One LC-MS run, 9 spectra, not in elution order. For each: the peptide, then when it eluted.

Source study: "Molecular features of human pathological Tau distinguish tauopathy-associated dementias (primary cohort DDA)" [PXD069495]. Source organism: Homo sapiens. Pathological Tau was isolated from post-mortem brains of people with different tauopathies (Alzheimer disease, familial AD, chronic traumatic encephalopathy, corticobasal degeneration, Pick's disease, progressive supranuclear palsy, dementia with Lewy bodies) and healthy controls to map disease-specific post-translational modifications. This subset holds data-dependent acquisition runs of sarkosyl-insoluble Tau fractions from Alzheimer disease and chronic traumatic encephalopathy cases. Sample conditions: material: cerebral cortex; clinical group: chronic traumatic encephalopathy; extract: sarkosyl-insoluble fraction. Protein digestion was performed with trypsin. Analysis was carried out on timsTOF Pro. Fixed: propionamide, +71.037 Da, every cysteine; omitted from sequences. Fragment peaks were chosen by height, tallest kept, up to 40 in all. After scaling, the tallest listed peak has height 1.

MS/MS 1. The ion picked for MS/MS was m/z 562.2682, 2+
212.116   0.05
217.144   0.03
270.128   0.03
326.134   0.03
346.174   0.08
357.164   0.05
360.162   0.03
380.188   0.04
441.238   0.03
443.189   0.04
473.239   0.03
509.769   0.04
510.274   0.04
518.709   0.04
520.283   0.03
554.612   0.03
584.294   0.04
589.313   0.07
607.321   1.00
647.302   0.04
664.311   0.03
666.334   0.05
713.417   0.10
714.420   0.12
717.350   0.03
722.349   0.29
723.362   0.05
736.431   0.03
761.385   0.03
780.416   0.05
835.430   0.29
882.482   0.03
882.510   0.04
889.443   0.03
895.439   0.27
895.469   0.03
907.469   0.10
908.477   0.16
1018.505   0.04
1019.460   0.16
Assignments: 346.17 [y3-NH3] | 473.24 [internal LDPF] | 510.27 [y4] | 589.31 [y5-H2O] | 607.32 [y5] | 722.35 [y6] | 835.43 [y7]
Candidate: NCLDPFTSR [confident, 98%]
Eluted at 45.1 min

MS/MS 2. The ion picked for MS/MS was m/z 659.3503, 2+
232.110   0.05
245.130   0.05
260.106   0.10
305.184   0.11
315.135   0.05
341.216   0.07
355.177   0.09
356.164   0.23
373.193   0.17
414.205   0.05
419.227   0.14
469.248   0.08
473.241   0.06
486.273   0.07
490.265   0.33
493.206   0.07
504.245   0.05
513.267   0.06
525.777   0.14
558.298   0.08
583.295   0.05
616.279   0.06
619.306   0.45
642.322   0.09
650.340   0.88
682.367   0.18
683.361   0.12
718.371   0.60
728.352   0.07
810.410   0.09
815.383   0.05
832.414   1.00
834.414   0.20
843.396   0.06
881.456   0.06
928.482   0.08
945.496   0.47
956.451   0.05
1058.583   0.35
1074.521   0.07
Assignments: 232.11 [a2] | 245.13 [internal ML] | 260.11 [b2] | 305.18 [y3] | 341.22 [internal LLN] | 355.18 [b3-H2O] | 356.16 [b3-NH3] | 373.19 [b3] | 419.23 [y4] | 469.25 [b4-NH3] | 473.24 [y5-NH3] | 486.27 [b4] | 490.27 [y5] | 583.30 [b5-NH3] | 619.31 [y6] | 650.34 [precursor-H2O^2] | 682.37 [b6-NH3] | 718.37 [y7] | 810.41 [b7-H2O] | 815.38 [y8-NH3] | 832.41 [y8] | 881.46 [b8-H2O] | 928.48 [y9-NH3] | 945.50 [y9] | 1058.58 [y10]
Candidate: QMLLNVEANSAK [confident, 99%]
Eluted at 43.6 min

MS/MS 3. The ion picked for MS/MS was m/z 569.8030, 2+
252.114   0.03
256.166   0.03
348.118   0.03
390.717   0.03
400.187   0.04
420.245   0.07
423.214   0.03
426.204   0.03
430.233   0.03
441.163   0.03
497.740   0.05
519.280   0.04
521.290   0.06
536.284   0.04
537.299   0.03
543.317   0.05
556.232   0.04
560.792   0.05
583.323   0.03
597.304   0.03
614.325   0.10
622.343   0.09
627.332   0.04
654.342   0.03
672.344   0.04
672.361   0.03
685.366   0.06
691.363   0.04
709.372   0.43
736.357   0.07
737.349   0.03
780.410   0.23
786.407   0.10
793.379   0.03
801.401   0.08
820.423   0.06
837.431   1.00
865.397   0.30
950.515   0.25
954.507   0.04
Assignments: 420.25 [y4] | 430.23 [b5] | 521.29 [y5] | 560.79 [precursor-H2O^2] | 622.34 [y6] | 691.36 [y7-H2O] | 709.37 [y7] | 780.41 [y8] | 837.43 [y9] | 950.52 [y10]
Candidate: STLGASTTSSVK [confident, 99%]
Eluted at 16.7 min

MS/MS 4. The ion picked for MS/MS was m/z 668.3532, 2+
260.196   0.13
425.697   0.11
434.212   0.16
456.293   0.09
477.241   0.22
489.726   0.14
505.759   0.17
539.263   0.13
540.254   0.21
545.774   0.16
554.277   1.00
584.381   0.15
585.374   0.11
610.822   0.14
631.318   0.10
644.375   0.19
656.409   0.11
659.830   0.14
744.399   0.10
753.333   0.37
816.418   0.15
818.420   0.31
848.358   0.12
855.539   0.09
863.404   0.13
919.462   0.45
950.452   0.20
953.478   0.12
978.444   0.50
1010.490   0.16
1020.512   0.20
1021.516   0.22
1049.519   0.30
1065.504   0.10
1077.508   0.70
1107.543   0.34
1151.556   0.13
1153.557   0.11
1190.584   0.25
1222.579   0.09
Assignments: 644.38 [y5] | 659.83 [precursor-NH3^2] | 818.42 [y6] | 919.46 [y7] | 1020.51 [y8] | 1021.52 [y8 isotope] | 1151.56 [y9] | 1222.58 [y10]
Candidate: IAMTTCEQIVR [fairly confident, 90%]
Eluted at 42.7 min

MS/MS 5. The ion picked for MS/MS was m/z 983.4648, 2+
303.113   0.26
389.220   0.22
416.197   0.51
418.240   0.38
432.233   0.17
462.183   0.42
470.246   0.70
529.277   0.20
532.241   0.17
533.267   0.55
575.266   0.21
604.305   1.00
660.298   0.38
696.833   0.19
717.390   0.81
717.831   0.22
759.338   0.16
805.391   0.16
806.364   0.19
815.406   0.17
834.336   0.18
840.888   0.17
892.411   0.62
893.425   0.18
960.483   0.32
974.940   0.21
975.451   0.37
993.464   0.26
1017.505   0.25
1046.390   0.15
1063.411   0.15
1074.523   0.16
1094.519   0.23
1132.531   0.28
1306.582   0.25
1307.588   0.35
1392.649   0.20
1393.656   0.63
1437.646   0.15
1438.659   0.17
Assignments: 303.11 [b2] | 416.20 [b3] | 529.28 [b4] | 604.31 [y10^2] | 759.34 [b6] | 805.39 [y6] | 892.41 [y7] | 975.45 [y8-H2O] | 993.46 [y8] | 1074.52 [b9] | 1094.52 [y9] | 1437.65 [y12] | 1438.66 [y12 isotope]
Candidate: CQLLDDLTTSEMEQLR [confident, 99%]
Eluted at 80.9 min

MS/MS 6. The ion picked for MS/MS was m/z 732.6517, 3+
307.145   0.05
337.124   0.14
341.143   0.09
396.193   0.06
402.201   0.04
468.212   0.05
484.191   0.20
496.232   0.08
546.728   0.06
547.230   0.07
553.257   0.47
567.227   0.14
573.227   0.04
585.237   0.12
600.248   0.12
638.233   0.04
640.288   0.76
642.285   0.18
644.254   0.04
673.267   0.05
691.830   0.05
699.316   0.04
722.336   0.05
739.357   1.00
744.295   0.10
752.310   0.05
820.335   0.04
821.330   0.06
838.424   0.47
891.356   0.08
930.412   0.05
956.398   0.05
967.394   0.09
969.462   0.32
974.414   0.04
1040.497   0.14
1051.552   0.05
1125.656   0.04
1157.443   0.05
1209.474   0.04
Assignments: 337.12 [b2] | 341.14 [internal PNE] | 396.19 [internal FFT] | 484.19 [b3] | 496.23 [y3] | 553.26 [y4] | 567.23 [b4-H2O] | 585.24 [b4] | 640.29 [y5] | 642.29 [y11^2] | 722.34 [y6-NH3] | 739.36 [y6] | 752.31 [b6-CH4SO] | 838.42 [y7] | 930.41 [y16^2] | 969.46 [y8] | 1040.50 [y9] | 1209.47 [b10-H2O]
Candidate: (+42.01)-M(+15.99)FFTCGPNEAMVVSGFCR [confident, 99%]
Eluted at 96.0 min

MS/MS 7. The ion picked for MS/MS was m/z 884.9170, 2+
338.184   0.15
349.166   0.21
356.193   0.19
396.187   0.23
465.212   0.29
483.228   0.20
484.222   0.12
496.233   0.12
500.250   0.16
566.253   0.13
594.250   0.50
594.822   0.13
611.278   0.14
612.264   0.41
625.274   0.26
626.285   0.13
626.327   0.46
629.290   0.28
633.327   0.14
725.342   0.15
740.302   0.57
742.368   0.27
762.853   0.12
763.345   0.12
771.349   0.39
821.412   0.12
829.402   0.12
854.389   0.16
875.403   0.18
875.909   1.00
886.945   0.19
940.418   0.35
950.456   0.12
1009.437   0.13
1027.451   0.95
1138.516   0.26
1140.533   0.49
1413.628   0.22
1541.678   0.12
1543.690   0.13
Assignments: 338.18 [b3-H2O] | 349.17 [y2] | 356.19 [b3] | 396.19 [b4-NH3] | 496.23 [y3] | 500.25 [b5] | 611.28 [b6-H2O] | 612.26 [b6-NH3] | 625.27 [y4] | 626.29 [y10-H2O^2] | 629.29 [b6] | 725.34 [b7-NH3] | 740.30 [y5] | 742.37 [b7] | 771.35 [y13^2] | 829.40 [b8] | 875.91 [precursor-H2O^2] | 940.42 [y7] | 1009.44 [y8-H2O] | 1027.45 [y8] | 1140.53 [y9] | 1413.63 [y12] | 1541.68 [y13]
Candidate: QVQGSEISSIDEFCR [confident, 99%]
Eluted at 56.1 min

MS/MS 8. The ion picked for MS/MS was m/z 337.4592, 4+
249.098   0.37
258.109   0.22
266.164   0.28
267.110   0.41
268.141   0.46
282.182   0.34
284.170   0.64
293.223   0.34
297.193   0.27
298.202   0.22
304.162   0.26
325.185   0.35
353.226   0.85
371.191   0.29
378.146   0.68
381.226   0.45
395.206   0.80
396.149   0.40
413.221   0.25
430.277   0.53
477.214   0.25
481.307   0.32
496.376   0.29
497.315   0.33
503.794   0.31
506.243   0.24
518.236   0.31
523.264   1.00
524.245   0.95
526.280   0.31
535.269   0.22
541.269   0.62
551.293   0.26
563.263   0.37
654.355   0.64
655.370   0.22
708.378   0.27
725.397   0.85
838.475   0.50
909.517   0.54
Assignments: 249.10 [internal EH-H2O] | 258.11 [internal QE] | 267.11 [internal EH] | 282.18 [internal PAI] | 284.17 [y2] | 297.19 [internal KPA] | 371.19 [internal LQE] | 395.21 [y3-H2O] | 413.22 [y3] | 503.79 [y9^2] | 523.26 [y4-H2O] | 524.25 [y4-NH3] | 541.27 [y4] | 654.36 [y5] | 708.38 [y6-NH3] | 725.40 [y6] | 838.48 [y7] | 909.52 [y8]
Candidate: VLKPAIALQEHK [confident, 99%]
Eluted at 27.3 min

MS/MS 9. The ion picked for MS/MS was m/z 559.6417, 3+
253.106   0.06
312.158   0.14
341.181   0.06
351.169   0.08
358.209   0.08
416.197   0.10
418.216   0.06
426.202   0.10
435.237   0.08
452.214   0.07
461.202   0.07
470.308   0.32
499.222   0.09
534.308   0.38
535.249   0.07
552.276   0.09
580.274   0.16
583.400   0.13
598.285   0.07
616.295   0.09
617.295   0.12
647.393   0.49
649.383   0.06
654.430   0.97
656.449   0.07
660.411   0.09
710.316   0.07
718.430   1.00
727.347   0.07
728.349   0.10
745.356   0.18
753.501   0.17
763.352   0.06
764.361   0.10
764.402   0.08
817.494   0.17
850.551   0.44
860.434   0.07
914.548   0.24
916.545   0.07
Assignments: 312.16 [b3-H2O] | 418.22 [y3-NH3] | 426.20 [b4-H2O] | 435.24 [y3] | 470.31 [y4-CH4SO] | 534.31 [y4] | 598.29 [b6-H2O] | 616.30 [b6] | 647.39 [y5] | 654.43 [y6-CH4SO] | 718.43 [y6] | 745.36 [b7-H2O] | 753.50 [y7-CH4SO] | 763.35 [b7] | 817.49 [y7] | 850.55 [y8-CH4SO] | 914.55 [y8]
Candidate: ETVNATFPVAIVM(+15.99)LR [confident, 99%]
Eluted at 83.8 min